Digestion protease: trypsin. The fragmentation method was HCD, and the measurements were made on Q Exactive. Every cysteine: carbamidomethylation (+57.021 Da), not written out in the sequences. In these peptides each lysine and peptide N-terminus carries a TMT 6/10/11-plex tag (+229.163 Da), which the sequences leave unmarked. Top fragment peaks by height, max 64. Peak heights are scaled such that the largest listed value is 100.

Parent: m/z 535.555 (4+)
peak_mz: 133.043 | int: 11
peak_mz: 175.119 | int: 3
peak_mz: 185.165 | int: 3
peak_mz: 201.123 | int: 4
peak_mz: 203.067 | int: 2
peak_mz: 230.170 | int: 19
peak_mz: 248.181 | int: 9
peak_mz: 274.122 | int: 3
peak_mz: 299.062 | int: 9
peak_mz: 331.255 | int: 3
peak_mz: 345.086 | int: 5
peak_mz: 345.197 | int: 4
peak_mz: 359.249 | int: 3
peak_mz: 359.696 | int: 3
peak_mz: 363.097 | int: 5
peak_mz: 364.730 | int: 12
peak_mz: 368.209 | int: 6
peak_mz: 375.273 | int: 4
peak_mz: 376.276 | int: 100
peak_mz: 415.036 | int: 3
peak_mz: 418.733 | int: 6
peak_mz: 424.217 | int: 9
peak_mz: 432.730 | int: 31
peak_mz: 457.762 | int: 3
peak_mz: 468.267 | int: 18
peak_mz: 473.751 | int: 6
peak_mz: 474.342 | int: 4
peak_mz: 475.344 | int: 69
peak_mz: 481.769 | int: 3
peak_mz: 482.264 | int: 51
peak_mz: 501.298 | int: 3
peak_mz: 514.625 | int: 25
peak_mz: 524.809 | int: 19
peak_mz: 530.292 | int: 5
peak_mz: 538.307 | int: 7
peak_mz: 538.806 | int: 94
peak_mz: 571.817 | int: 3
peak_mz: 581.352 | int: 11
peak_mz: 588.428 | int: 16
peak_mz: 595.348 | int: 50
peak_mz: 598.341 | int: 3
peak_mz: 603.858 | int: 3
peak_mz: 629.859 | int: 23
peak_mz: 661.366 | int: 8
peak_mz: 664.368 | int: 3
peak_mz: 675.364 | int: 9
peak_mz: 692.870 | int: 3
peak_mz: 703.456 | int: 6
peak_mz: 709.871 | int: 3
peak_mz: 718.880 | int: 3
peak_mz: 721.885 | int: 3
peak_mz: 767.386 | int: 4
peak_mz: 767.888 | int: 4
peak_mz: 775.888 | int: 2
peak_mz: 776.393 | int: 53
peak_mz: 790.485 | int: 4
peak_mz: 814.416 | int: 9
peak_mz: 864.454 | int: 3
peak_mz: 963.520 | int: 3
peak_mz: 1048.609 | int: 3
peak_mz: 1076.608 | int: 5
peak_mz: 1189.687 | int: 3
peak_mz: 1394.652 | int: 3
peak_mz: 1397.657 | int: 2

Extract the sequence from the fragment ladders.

Precursor neutral mass is 2138.191 Da (m/z 535.555, charge state 4+).

y ladder, read from the C-terminal end, beginning with water plus a proton (19.018):
y1 376.276: +357.258 = K(+229.16)
y2 475.344: +99.068 = V
y3 588.428: +113.084 = L/I
y4 703.456: +115.028 = D
y5 790.485: +87.029 = S
Mass difference, last y ion to MH+: 1348.71 = an open gap

b ions: N-terminus first, starting mass one proton (1.007):
b1 345.197: +344.190 = D with the terminal +229.16
b2 501.298: +156.101 = R
b(n) 864.454: +363.156 = an open gap
b(n) 963.520: +99.066 = V
b(n) 1076.608: +113.088 = L/I
b(n) 1189.687: +113.079 = L/I

Between the cleavages of b 1189.687 and y 790.485, by the precursor mass: 160.03 = C(+57.02)

These singly charged ions give only part of the sequence: DR(363.156 Da)VLLCSDLVK. Any L could be I.

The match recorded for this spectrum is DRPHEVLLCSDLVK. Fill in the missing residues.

- PHE: calculated 363.154, observed 363.156
Its calculated mass is 2138.192 Da, and the precursor gives 2138.191.

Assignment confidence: 0.99
Matched peaks:
- 376.276: y(1)
- 475.344: y(2)
- 588.428: y(3)
- 703.456: y(4)
- 790.485: y(5)
- 514.625: y(11) 3+
- 345.197: b(1)
- 501.298: b(2)
- 368.209: b(4) 2+
- 864.454: b(5)
- 432.730: b(5) 2+
- 963.520: b(6)
- 482.264: b(6) 2+
- 1076.608: b(7)
- 538.806: b(7) 2+
- 1189.687: b(8)
- 595.348: b(8) 2+
- 675.364: b(9) 2+
- 718.880: b(10) 2+
- 776.393: b(11) 2+
- 359.249: y(1)-NH3
- 359.696: b(4)-NH3 2+
- 424.217: b(5)-NH3 2+
- 473.751: b(6)-NH3 2+
- 530.292: b(7)-NH3 2+
- 709.871: b(10)-H2O 2+
- 767.386: b(11)-H2O 2+
- 1048.609: a(7)
- 203.067: internal SD
- 274.122: internal LC
- 345.086: internal CSD-H2O
- 363.097: internal CSD
- 133.043: imm C(cam)
- 230.170: cleaved tag
- 767.888: b(11)-H2O 2+ M+1